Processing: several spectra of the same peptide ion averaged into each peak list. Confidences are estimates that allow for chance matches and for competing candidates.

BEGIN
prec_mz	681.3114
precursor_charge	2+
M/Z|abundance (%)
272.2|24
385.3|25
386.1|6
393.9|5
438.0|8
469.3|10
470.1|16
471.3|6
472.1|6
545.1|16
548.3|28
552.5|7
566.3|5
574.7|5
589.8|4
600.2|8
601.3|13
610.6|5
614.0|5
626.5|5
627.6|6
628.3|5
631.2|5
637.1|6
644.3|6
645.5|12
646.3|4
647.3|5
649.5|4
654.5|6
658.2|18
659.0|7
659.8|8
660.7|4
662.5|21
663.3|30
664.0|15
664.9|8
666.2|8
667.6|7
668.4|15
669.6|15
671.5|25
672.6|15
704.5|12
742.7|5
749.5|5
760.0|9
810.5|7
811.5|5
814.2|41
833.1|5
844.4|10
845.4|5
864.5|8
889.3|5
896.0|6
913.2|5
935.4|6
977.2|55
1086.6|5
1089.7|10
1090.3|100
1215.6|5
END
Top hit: Q[-17.0265]EGEAC[+57.0215]GVYIPR (confidence 0.99)
Modified residues: cyclisation to pyroglutamate on Q1 and carbamidomethylation on C6
Chemical formula: C58H88N16O20S
Calculated monoisotopic mass: 1360.6082 Da
Explained intensity: 45%
Species: Rattus norvegicus
Residues the ladder does not order: Q1-E4, P11-R12
Ion assignments: 272.2 (y2); 385.3 (y3); 548.3 (y4); 647.3 (y5); 704.5 (y6); 864.5 (y7); 935.4 (y8); 658.2 (b6); 814.2 (b8); 977.2 (b9); 1090.3 (b10); 470.1 (a5); 386.1 (y3 M+1)

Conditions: In terms of species, the sample is from Rattus norvegicus. Ion dissociation was performed by CID. Fragment masses are of low resolution, good to about 0.5 m/z.